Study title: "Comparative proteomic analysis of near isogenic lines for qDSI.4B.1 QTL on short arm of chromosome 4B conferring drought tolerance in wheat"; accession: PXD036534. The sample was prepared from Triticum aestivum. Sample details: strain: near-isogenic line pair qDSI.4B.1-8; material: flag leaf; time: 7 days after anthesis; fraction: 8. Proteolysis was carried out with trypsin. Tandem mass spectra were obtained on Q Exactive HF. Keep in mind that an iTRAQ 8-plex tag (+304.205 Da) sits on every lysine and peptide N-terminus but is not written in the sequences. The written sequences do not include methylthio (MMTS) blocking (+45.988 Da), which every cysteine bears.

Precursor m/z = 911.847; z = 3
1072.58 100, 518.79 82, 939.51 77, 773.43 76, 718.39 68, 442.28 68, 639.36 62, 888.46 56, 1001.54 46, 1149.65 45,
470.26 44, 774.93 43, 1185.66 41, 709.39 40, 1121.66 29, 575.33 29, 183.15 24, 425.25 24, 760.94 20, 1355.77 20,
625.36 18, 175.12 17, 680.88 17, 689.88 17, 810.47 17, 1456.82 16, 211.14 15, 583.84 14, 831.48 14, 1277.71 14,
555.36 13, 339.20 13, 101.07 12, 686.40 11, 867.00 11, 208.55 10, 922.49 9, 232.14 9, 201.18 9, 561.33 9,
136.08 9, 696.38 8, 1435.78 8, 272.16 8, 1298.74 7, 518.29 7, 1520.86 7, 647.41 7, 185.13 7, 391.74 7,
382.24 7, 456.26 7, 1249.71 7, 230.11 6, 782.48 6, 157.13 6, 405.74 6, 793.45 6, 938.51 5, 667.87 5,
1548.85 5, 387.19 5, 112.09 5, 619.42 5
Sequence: RSVYEPLQTGLIAIDSMIPIGR (secure, 99%)
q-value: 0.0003
Neutral mass: 2732.519 Da
Order not shown by the fragments: R1-V3, P19-I20
Assignments: 101.07 is Q immonium | 112.09 is R-NH3 immonium | 136.08 is Y immonium | 157.13 is int(IA-CO) | 175.12 is y_1 | 183.15 is int(PL-CO) | 185.13 is int(IA) | 211.14 is int(PL) | 230.11 is int(QT) | 232.14 is y_2 | 272.16 is int(TGL) | 339.20 is int(PLQ) | 387.19 is int(AIDS) | 405.74 is b_4++ | 425.25 is y_4-NH3 | 442.28 is y_4 | 470.26 is b_5++ | 518.79 is b_6++ | 555.36 is y_5 | 575.33 is b_7++ | 619.42 is a_3 | 639.36 is b_8++ | 647.41 is b_3 | 680.88 is b_9-H2O++ | 686.40 is y_6 | 689.88 is b_9++ | 696.38 is y_19+++ | 709.39 is b_10-H2O++ | 718.39 is b_10++ | 773.43 is y_7 | 774.93 is b_11++ | 782.48 is a_4 | 793.45 is b_4-NH3 | 810.47 is b_4 | 831.48 is b_12++ | 867.00 is b_13++ | 888.46 is y_8 | 922.49 is b_5-NH3 | 939.51 is b_5 | 1001.54 is y_9 | 1072.58 is y_10 | 1121.66 is a_7 | 1149.65 is b_7 | 1185.66 is y_11 | 1249.71 is a_8 | 1277.71 is b_8 | 1298.74 is y_12 | 1355.77 is y_13 | 1435.78 is b_10 | 1456.82 is y_14 | 1548.85 is b_11